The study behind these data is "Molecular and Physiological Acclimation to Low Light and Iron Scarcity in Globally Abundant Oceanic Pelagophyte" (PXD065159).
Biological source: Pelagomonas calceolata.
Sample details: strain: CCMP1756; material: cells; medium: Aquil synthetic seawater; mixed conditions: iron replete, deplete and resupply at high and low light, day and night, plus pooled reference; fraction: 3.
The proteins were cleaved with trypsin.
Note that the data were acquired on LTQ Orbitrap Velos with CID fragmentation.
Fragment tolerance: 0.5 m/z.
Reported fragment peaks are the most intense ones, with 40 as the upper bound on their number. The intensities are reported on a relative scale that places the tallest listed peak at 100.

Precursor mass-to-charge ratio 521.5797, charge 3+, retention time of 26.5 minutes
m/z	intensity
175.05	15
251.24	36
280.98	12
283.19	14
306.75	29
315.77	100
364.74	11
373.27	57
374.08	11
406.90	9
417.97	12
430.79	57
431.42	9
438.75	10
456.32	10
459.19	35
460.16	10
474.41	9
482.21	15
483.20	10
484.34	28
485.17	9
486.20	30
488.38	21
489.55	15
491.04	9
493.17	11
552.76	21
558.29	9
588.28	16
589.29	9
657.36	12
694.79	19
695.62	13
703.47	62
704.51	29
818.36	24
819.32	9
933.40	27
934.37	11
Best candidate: [TMT6plex]-NDEDDDEGLRR (confidence 99%)
Precursor error: +0.1 ppm
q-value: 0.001
Protein match: Bromo domain-containing protein (PCAL00307_LOCUS6193, A0A7S4E525)
Location: 103-113
Protein's organism: Pelagomonas calceolata
Order taken from the database: N1-D2, G8-R10
Ions assigned: y5++ 315.77; b4 703.47; y6++ 373.27; y7++ 430.79; y4++ 251.24; b2 459.19; b4 13C 704.51; y5-H2O++ 306.75; y4-NH3 484.34; b6 933.40; b5 818.36; y8++ 488.38; y9++ 552.76; b10++ 694.79; b3 588.28; y1 175.05; b6 13C 934.37; b2 13C 460.16; y4-NH3 13C 485.17; b5 13C 819.32